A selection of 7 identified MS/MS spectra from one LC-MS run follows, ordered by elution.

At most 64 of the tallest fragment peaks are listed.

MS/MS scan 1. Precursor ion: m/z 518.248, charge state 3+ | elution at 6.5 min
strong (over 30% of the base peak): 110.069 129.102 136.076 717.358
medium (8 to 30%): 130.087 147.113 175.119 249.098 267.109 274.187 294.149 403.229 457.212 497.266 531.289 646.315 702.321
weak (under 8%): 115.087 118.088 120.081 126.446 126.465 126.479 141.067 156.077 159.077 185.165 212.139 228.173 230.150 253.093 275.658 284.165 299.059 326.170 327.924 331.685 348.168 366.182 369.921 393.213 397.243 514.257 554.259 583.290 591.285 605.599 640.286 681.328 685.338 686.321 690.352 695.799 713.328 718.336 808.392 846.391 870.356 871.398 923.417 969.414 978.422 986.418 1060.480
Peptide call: KTSLHDGEEVYM(+15.99)K
Estimated probability: 99%
Also possible: n/a
Neutral mass: 1551.722 Da; Order not fixed by the main ion series: K1-T2, S3-H5, G7-V10
Fragment ions: imm(H) 110.069; y1-H2O+ 129.102; y1-NH3+ 130.087; imm(Y) 136.076; y1+ 147.113; b2-H2O+ 212.139; b2+ 230.150; b5-NH3++ 275.658; b5++ 284.165; y2+ 294.149; y3-CH4SO+ 393.213; y3+ 457.212; y7+ 871.398; y8+ 986.418

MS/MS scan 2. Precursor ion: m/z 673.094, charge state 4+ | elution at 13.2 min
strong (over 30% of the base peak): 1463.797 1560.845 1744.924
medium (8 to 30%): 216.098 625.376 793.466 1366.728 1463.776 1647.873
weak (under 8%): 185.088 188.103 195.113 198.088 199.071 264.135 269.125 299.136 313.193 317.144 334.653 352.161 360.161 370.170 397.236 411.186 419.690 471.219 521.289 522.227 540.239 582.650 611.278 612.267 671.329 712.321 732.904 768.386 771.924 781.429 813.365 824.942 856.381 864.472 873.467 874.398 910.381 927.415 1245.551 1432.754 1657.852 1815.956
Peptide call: NTTPGNTSTAPSPPPSSSSKPAPPQRK
Estimated probability: 90%
Also possible: n/a
Neutral mass: 2688.347 Da; Order not fixed by the main ion series: N1-T2, P4-G5, N6-T9, P15-K20, P21-A22, P23-K27
Fragment ions: a2+ 188.103; PP internal 195.113; b2-H2O+ 198.088; b2-NH3+ 199.071; b2+ 216.098; PGN internal 269.125; b3-H2O+ 299.136; y5++ 313.193; b3+ 317.144; TPGN internal 370.170; y7++ 397.236; b5+ 471.219; y5+ 625.376; y15-H2O++ 771.924; y7+ 793.466; b9-H2O+ 856.381; b9+ 874.398; b10-H2O+ 927.415; y13+ 1366.728; y14+ 1463.797; y15+ 1560.845; y16+ 1647.873; y17+ 1744.924; y18+ 1815.956

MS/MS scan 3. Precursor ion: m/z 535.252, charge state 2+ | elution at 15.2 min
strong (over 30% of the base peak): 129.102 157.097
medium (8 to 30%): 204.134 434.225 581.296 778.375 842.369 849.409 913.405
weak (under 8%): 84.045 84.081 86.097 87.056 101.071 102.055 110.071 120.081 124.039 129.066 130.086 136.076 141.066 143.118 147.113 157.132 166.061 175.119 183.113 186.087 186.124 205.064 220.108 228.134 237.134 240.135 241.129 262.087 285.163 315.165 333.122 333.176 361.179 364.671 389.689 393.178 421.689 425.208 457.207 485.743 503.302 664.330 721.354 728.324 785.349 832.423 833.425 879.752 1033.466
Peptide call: GVAGGM(+15.99)FTEGK
Estimated probability: 99%
Also possible: n/a
Neutral mass: 1068.489 Da; Order not fixed by the main ion series: G1-V2
Fragment ions: imm(E-H2O) 84.045; imm(K-NH3) 84.081; AG-CO internal 101.071; imm(E) 102.055; imm(F) 120.081; AG internal 129.066; a2+ 129.102; y1-NH3+ 130.086; y1+ 147.113; b2+ 157.097; AGG internal 186.087; y2-H2O+ 186.124; y2+ 204.134; GM(+15.99) internal 205.064; b3+ 228.134; GGM(+15.99) internal 262.087; y3-H2O+ 315.165; AGGM(+15.99) internal 333.122; y3+ 333.176; y7-CH4SO++ 361.179; y6++ 364.671; y8-CH4SO++ 389.689; y7++ 393.178; y8++ 421.689; y9-CH4SO++ 425.208; y4+ 434.225; y9++ 457.207; y5+ 581.296; y6-CH4SO+ 664.330; y7-CH4SO+ 721.354; y6+ 728.324; y8-CH4SO+ 778.375; y7+ 785.349; y8+ 842.369; y9-CH4SO+ 849.409; y9+ 913.405

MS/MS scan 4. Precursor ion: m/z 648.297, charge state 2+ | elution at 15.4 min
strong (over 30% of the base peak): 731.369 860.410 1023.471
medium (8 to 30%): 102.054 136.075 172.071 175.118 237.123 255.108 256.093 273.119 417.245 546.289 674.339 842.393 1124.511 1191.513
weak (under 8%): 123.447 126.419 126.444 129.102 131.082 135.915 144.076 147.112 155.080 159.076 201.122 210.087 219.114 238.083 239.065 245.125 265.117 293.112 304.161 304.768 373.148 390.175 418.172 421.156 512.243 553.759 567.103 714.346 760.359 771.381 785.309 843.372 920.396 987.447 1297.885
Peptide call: NGTYEGQELER
Estimated probability: 99%
Also possible: n/a
Neutral mass: 1294.579 Da; Order not fixed by the main ion series: N1-G2
Fragment ions: imm(E) 102.054; GT-CO internal 131.082; imm(Y) 136.075; a2+ 144.076; GT internal 159.076; b2+ 172.071; y1+ 175.118; TY-CO internal 237.123; a3+ 245.125; b3-H2O+ 255.108; b3-NH3+ 256.093; TY internal 265.117; b3+ 273.119; YE internal 293.112; y2+ 304.161; y3+ 417.245; b4-H2O+ 418.172; y8++ 512.243; y4+ 546.289; y9-H2O++ 553.759; y5+ 674.339; y6-NH3+ 714.346; y6+ 731.369; y7-H2O+ 842.393; y7+ 860.410; y8+ 1023.471; y9+ 1124.511

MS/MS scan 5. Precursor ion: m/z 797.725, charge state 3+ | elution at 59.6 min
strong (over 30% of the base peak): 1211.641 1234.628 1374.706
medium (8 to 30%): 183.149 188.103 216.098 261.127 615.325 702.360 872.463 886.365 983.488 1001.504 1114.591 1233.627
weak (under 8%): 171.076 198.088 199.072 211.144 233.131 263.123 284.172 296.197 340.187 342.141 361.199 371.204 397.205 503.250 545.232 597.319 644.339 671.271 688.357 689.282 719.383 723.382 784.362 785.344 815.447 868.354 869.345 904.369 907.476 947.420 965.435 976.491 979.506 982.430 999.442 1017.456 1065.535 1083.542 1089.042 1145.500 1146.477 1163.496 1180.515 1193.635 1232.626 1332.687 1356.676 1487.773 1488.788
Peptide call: NTSGGQGSNTIYPIEGLSPFSHK
Estimated probability: 99%
Also possible: n/a
Neutral mass: 2390.153 Da; Order not fixed by the main ion series: N1-T2, S3-Q6, G7-S8, N9-T10, P19-F20, H22-K23
Fragment ions: PI-CO internal 183.149; a2+ 188.103; b2-H2O+ 198.088; b2-NH3+ 199.072; PI internal 211.144; b2+ 216.098; y2+ 284.172; PIE internal 340.187; b4-H2O+ 342.141; y3+ 371.204; PIEG internal 397.205; YPIE internal 503.250; b6+ 545.232; y5-H2O+ 597.319; y5+ 615.325; b8-H2O+ 671.271; b8+ 689.282; y6+ 702.360; y7+ 815.447; y8+ 872.463; b10-H2O+ 886.365; b10+ 904.369; y9-H2O+ 983.488; b11-H2O+ 999.442; y9+ 1001.504; b11+ 1017.456; y10+ 1114.591; b12-NH3+ 1163.496; b12+ 1180.515; y11-H2O+ 1193.635; y11+ 1211.641; y12+ 1374.706; y13+ 1487.773; y13+ isotope 1488.788

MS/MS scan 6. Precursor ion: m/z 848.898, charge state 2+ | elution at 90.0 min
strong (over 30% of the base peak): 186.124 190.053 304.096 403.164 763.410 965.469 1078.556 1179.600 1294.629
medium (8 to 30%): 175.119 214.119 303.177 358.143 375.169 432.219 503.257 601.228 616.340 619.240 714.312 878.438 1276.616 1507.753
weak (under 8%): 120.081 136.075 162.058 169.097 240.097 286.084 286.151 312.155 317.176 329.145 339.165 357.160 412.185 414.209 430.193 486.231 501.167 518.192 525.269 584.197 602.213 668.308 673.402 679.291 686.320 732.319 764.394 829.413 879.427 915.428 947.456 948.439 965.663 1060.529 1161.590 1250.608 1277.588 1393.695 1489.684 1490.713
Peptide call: (+42.01)-M(+15.99)NVDTISDFLAEQR
Estimated probability: 99%
Also possible: n/a
Neutral mass: 1695.781 Da; Order not fixed by the main ion series: none
Fragment ions: imm(F) 120.081; a1+ 162.058; y1+ 175.119; NV-CO internal 186.124; b1+ 190.053; NV internal 214.119; b2-CH4SO+ 240.097; b2-H2O+ 286.084; y2-NH3+ 286.151; y2+ 303.177; b2+ 304.096; NVD internal 329.145; b3-CH4SO+ 339.165; a3+ 375.169; b3+ 403.164; y3-H2O+ 414.209; NVDT internal 430.193; y3+ 432.219; y4-NH3+ 486.231; b4-NH3+ 501.167; y4+ 503.257; b4+ 518.192; b5-H2O+ 601.228; b5-NH3+ 602.213; y5+ 616.340; b5+ 619.240; b6-H2O+ 714.312; b6+ 732.319; y6+ 763.410; y7+ 878.438; y8-H2O+ 947.456; y8-NH3+ 948.439; y8+ 965.469; y9+ 1078.556; y10-H2O+ 1161.590; y10+ 1179.600; y11-H2O+ 1276.616; y11+ 1294.629; y12+ 1393.695; y13-NH3+ 1490.713

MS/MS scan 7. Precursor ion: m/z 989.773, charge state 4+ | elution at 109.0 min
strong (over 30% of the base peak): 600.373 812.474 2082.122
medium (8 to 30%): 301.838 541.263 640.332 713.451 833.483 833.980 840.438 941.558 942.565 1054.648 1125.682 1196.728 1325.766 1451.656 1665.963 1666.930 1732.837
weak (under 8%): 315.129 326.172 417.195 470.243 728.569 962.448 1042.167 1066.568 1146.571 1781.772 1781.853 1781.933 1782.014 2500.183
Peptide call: IEGQSSGLSAYKDDPLAAATSLDPLMQAALEVIPDKLK
Estimated probability: 90%
Also possible: n/a
Neutral mass: 3955.063 Da; Order not fixed by the main ion series: I1-D14, P15-A17, T20-D23, P24-Q27, E31-V32, P34-K38
Fragment ions: EGQ internal 315.129; DPL internal 326.172; TSLD internal 417.195; PLMQ internal 470.243; y5+ 600.373; y6+ 713.451; y15++ 833.483; y15++ isotope 833.980; y8+ 941.558; y9+ 1054.648; y10+ 1125.682; y11+ 1196.728; b14+ 1451.656; y15+ 1665.963; b17+ 1732.837; y19+ 2082.122

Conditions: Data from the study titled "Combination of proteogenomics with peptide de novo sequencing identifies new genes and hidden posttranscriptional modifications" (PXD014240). The sample analysed here came from Sordaria macrospora. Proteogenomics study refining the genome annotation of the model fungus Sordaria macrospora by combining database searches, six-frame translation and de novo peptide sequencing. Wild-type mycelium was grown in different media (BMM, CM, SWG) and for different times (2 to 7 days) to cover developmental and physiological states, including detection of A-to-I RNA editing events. Recorded for this sample: strain: R19027 (wild type); genotype: wild type; genome: PRJNA391581; material: mycelium; time: 7 days; medium: BMM liquid medium; method: trypsin digestion, pH 8. Protein cleavage by trypsin.